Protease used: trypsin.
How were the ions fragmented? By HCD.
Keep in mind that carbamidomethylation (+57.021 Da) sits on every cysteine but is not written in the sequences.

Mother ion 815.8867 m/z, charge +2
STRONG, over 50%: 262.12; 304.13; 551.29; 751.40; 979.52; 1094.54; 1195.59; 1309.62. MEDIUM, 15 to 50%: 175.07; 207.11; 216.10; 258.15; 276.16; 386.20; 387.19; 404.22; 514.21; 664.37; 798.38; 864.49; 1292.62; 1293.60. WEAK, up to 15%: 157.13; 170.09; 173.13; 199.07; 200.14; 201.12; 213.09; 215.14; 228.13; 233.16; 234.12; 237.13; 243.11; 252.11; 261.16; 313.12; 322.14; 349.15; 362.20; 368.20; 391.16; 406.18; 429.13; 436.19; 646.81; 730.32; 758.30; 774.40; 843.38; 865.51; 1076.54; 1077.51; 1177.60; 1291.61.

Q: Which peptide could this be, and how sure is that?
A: SSFNTDDLSLFQEK [firm]

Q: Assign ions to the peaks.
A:
- y2 +EK, 276.16
- y3 +Q, 404.22
- y4 +F, 551.29
- y5 +L, 664.37
- y6 +S, 751.40
- y7 +L, 864.49
- y8 +D, 979.52
- y9 +D, 1094.54
- y10 +T, 1195.59
- y11 +N, 1309.62
- b2 +SS, 175.07
- b3 +F, 322.14
- b4 +N, 436.19
- y2-H2O, 258.15
- y3-H2O, 386.20
- y3-NH3, 387.19
- y9-H2O, 1076.54
- y9-NH3, 1077.51
- y11-H2O, 1291.61
- y11-NH3, 1292.62
- y11-NH3²⁺, 646.81
- b3-H2O, 304.13
- LS-CO internal, 173.13
- LS internal, 201.12
- NT internal, 216.10
- FN-CO internal, 234.12
- FN internal, 262.12
- SFN internal, 349.15

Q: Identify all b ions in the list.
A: b2, b3 and b4.

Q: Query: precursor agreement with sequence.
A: Compared with the calculated m/z (815.8834), the error amounts to +4.1 ppm.